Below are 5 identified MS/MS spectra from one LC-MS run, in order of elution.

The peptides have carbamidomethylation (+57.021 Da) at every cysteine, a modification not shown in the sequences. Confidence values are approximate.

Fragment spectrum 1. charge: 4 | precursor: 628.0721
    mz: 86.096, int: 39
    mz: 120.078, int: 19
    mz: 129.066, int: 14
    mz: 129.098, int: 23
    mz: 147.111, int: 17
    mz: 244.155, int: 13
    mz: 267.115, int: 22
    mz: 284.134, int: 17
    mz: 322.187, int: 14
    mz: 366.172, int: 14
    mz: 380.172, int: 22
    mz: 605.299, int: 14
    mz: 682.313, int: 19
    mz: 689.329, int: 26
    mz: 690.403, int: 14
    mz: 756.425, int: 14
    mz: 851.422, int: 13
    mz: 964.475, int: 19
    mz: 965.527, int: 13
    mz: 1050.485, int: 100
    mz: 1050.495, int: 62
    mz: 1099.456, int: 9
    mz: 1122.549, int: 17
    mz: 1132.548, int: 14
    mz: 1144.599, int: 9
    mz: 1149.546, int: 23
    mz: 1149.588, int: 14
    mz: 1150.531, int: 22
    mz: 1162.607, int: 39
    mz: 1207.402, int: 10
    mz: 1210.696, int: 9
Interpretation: HNQHTVEFGVVVPTIYNTYYK (prob. 90%)
Stretches of unproven order: H1-Q3, H4-G9, P13-T14, Y16-Y20
Peak annotations:
    mz: 86.096, int: 39 imm(L/I)
    mz: 120.078, int: 19 imm(F)
    mz: 129.066, int: 14 ?
    mz: 129.098, int: 23 ?
    mz: 147.111, int: 17 y1
    mz: 244.155, int: 13 ?
    mz: 267.115, int: 22 ?
    mz: 284.134, int: 17 ?
    mz: 322.187, int: 14 ?
    mz: 366.172, int: 14 ?
    mz: 380.172, int: 22 b3
    mz: 605.299, int: 14 ?
    mz: 682.313, int: 19 ?
    mz: 689.329, int: 26 ?
    mz: 690.403, int: 14 ?
    mz: 756.425, int: 14 ?
    mz: 851.422, int: 13 y6
    mz: 964.475, int: 19 y7
    mz: 965.527, int: 13 ?
    mz: 1050.485, int: 100 b9
    mz: 1050.495, int: 62 ?
    mz: 1099.456, int: 9 ?
    mz: 1122.549, int: 17 ?
    mz: 1132.548, int: 14 b10-NH3
    mz: 1144.599, int: 9 y9-H2O
    mz: 1149.546, int: 23 b10
    mz: 1149.588, int: 14 ?
    mz: 1150.531, int: 22 b10 isotope
    mz: 1162.607, int: 39 y9
    mz: 1207.402, int: 10 ?
    mz: 1210.696, int: 9 ?

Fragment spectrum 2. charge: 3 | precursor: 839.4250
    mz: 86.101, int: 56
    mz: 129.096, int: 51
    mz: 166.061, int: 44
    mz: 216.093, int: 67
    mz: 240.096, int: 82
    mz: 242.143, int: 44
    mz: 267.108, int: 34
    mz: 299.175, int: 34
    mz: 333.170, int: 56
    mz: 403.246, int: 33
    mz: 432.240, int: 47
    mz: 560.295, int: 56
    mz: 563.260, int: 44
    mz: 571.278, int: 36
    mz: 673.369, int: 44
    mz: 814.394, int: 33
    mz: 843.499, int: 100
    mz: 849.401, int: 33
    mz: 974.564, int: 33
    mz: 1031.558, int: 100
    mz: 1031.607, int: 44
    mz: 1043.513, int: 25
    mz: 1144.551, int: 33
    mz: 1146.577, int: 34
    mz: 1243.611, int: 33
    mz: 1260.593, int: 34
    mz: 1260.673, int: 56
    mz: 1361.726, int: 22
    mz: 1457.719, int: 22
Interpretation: SQANSLGQAIANTNDGMGIIQVADK (prob. 90%)
Stretches of unproven order: S1-Q2, A3-N12, G18-I19, A23-K25
Peak annotations:
    mz: 86.101, int: 56 ?
    mz: 129.096, int: 51 ?
    mz: 166.061, int: 44 ?
    mz: 216.093, int: 67 b2
    mz: 240.096, int: 82 ?
    mz: 242.143, int: 44 internal IQ
    mz: 267.108, int: 34 ?
    mz: 299.175, int: 34 ?
    mz: 333.170, int: 56 y3
    mz: 403.246, int: 33 ?
    mz: 432.240, int: 47 y4
    mz: 560.295, int: 56 y5
    mz: 563.260, int: 44 ?
    mz: 571.278, int: 36 ?
    mz: 673.369, int: 44 y6
    mz: 814.394, int: 33 ?
    mz: 843.499, int: 100 y8
    mz: 849.401, int: 33 ?
    mz: 974.564, int: 33 y9
    mz: 1031.558, int: 100 y10
    mz: 1031.607, int: 44 ?
    mz: 1043.513, int: 25 ?
    mz: 1144.551, int: 33 ?
    mz: 1146.577, int: 34 y11
    mz: 1243.611, int: 33 y12-NH3
    mz: 1260.593, int: 34 y12
    mz: 1260.673, int: 56 ?
    mz: 1361.726, int: 22 y13
    mz: 1457.719, int: 22 y14-H2O

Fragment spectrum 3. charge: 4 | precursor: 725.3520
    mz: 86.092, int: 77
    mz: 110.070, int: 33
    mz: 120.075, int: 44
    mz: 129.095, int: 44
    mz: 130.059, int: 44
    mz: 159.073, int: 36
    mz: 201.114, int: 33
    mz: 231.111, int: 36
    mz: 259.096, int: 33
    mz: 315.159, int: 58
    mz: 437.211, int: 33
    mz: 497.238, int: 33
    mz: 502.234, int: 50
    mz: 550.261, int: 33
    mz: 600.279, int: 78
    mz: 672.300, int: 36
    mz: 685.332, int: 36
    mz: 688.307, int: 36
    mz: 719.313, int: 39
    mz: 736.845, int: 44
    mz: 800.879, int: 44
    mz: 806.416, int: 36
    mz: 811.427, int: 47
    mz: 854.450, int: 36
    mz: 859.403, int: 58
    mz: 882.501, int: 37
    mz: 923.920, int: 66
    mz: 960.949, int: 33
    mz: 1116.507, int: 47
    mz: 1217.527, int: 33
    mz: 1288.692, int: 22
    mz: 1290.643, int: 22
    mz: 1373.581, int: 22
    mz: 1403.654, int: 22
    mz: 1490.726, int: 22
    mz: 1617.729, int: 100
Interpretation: RCESFHEGLTWSQVEIQFESMIKG (prob. 90%)
Stretches of unproven order: R1-C2, E3-L9, Q13-V14, I16-Q17, F18-G24
Peak annotations:
    mz: 86.092, int: 77 ?
    mz: 110.070, int: 33 imm(H)
    mz: 120.075, int: 44 ?
    mz: 129.095, int: 44 ?
    mz: 130.059, int: 44 ?
    mz: 159.073, int: 36 b2 2+
    mz: 201.114, int: 33 ?
    mz: 231.111, int: 36 ?
    mz: 259.096, int: 33 ?
    mz: 315.159, int: 58 ?
    mz: 437.211, int: 33 ?
    mz: 497.238, int: 33 ?
    mz: 502.234, int: 50 ?
    mz: 550.261, int: 33 b9-NH3 2+
    mz: 600.279, int: 78 b10-H2O 2+
    mz: 672.300, int: 36 ?
    mz: 685.332, int: 36 ?
    mz: 688.307, int: 36 ?
    mz: 719.313, int: 39 ?
    mz: 736.845, int: 44 b12-H2O 2+
    mz: 800.879, int: 44 b13-H2O 2+
    mz: 806.416, int: 36 ?
    mz: 811.427, int: 47 y7
    mz: 854.450, int: 36 ?
    mz: 859.403, int: 58 b14 2+
    mz: 882.501, int: 37 ?
    mz: 923.920, int: 66 b15 2+
    mz: 960.949, int: 33 ?
    mz: 1116.507, int: 47 b9
    mz: 1217.527, int: 33 b10
    mz: 1288.692, int: 22 ?
    mz: 1290.643, int: 22 ?
    mz: 1373.581, int: 22 ?
    mz: 1403.654, int: 22 b11
    mz: 1490.726, int: 22 b12
    mz: 1617.729, int: 100 ?

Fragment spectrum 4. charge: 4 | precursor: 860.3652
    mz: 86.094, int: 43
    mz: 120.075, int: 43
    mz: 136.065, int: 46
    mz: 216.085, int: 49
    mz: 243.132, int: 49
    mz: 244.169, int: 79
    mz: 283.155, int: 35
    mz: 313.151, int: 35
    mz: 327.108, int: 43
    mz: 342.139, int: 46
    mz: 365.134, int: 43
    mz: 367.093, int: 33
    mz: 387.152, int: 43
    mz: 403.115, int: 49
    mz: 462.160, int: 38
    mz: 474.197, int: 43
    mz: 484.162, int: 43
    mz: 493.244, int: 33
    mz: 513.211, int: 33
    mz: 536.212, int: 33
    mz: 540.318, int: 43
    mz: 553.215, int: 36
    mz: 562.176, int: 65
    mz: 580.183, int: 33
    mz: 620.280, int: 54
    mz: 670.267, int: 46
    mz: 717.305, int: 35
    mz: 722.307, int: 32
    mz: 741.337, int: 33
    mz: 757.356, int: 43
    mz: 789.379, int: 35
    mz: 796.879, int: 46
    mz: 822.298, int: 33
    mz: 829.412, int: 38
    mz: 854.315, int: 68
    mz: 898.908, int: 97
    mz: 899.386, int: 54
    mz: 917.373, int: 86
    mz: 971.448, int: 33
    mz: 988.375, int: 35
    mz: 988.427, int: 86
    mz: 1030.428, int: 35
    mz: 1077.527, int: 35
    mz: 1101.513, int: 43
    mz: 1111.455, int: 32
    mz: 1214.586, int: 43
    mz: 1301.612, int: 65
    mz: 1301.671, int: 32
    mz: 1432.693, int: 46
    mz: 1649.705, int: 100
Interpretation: SDDDFYELVGDDDGVFGCMSLIACHDTCPK (prob. 90%)
Stretches of unproven order: S1-F5, E7-V15, D26-C28, P29-K30
Peak annotations:
    mz: 86.094, int: 43 imm(L/I)
    mz: 120.075, int: 43 ?
    mz: 136.065, int: 46 ?
    mz: 216.085, int: 49 ?
    mz: 243.132, int: 49 ?
    mz: 244.169, int: 79 y2
    mz: 283.155, int: 35 ?
    mz: 313.151, int: 35 ?
    mz: 327.108, int: 43 ?
    mz: 342.139, int: 46 ?
    mz: 365.134, int: 43 internal FGC
    mz: 367.093, int: 33 ?
    mz: 387.152, int: 43 internal VGDD
    mz: 403.115, int: 49 internal GDDD
    mz: 462.160, int: 38 ?
    mz: 474.197, int: 43 ?
    mz: 484.162, int: 43 internal ACHD
    mz: 493.244, int: 33 ?
    mz: 513.211, int: 33 ?
    mz: 536.212, int: 33 ?
    mz: 540.318, int: 43 ?
    mz: 553.215, int: 36 ?
    mz: 562.176, int: 65 b5-H2O
    mz: 580.183, int: 33 b5
    mz: 620.280, int: 54 y5
    mz: 670.267, int: 46 ?
    mz: 717.305, int: 35 ?
    mz: 722.307, int: 32 ?
    mz: 741.337, int: 33 ?
    mz: 757.356, int: 43 y6
    mz: 789.379, int: 35 ?
    mz: 796.879, int: 46 y13 2+
    mz: 822.298, int: 33 ?
    mz: 829.412, int: 38 ?
    mz: 854.315, int: 68 b7-H2O
    mz: 898.908, int: 97 y15 2+
    mz: 899.386, int: 54 y24 3+
    mz: 917.373, int: 86 y7
    mz: 971.448, int: 33 ?
    mz: 988.375, int: 35 y8
    mz: 988.427, int: 86 ?
    mz: 1030.428, int: 35 ?
    mz: 1077.527, int: 35 ?
    mz: 1101.513, int: 43 y9
    mz: 1111.455, int: 32 ?
    mz: 1214.586, int: 43 y10
    mz: 1301.612, int: 65 y11
    mz: 1301.671, int: 32 ?
    mz: 1432.693, int: 46 y12
    mz: 1649.705, int: 100 y14

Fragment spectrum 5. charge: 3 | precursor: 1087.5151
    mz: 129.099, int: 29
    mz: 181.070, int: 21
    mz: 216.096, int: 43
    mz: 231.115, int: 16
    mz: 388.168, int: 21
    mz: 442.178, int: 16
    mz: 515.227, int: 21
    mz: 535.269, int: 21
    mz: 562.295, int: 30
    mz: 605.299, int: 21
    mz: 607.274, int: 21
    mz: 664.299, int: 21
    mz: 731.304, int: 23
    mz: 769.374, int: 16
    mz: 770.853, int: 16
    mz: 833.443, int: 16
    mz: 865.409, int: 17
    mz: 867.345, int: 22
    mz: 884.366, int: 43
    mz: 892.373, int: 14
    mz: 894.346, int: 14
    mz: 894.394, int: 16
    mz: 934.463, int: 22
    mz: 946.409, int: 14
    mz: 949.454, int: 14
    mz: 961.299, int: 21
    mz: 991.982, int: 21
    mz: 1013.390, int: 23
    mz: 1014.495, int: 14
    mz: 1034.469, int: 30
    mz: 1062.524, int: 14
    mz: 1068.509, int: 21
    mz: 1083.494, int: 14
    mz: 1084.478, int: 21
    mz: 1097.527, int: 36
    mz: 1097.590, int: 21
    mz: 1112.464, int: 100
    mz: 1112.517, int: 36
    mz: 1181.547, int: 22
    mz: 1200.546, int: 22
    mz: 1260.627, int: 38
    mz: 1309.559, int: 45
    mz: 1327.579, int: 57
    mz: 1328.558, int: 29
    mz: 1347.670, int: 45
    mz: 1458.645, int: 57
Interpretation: FAYSHYDEVSQMVIAATSYYTDINTENK (prob. 90%)
Stretches of unproven order: F1-D7, S10-Q11, V13-T17, D22-I23, N24-K28
Peak annotations:
    mz: 129.099, int: 29 ?
    mz: 181.070, int: 21 ?
    mz: 216.096, int: 43 ?
    mz: 231.115, int: 16 internal MV
    mz: 388.168, int: 21 internal YSH
    mz: 442.178, int: 16 ?
    mz: 515.227, int: 21 internal TSYY
    mz: 535.269, int: 21 ?
    mz: 562.295, int: 30 ?
    mz: 605.299, int: 21 y5
    mz: 607.274, int: 21 ?
    mz: 664.299, int: 21 b11 2+
    mz: 731.304, int: 23 ?
    mz: 769.374, int: 16 ?
    mz: 770.853, int: 16 b13-NH3 2+
    mz: 833.443, int: 16 y7
    mz: 865.409, int: 17 ?
    mz: 867.345, int: 22 ?
    mz: 884.366, int: 43 b7
    mz: 892.373, int: 14 ?
    mz: 894.346, int: 14 ?
    mz: 894.394, int: 16 ?
    mz: 934.463, int: 22 y8
    mz: 946.409, int: 14 ?
    mz: 949.454, int: 14 ?
    mz: 961.299, int: 21 ?
    mz: 991.982, int: 21 b18-H2O 2+
    mz: 1013.390, int: 23 b8
    mz: 1014.495, int: 14 ?
    mz: 1034.469, int: 30 ?
    mz: 1062.524, int: 14 ?
    mz: 1068.509, int: 21 ?
    mz: 1083.494, int: 14 ?
    mz: 1084.478, int: 21 a9
    mz: 1097.527, int: 36 y9
    mz: 1097.590, int: 21 ?
    mz: 1112.464, int: 100 b9
    mz: 1112.517, int: 36 ?
    mz: 1181.547, int: 22 b10-H2O
    mz: 1200.546, int: 22 ?
    mz: 1260.627, int: 38 y10
    mz: 1309.559, int: 45 b11-H2O
    mz: 1327.579, int: 57 b11
    mz: 1328.558, int: 29 ?
    mz: 1347.670, int: 45 y11
    mz: 1458.645, int: 57 b12

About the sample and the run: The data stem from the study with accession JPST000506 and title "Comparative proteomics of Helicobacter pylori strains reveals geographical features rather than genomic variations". Experimental condition: organism: Helicobacter pylori. Peptides were generated by digestion with trypsin.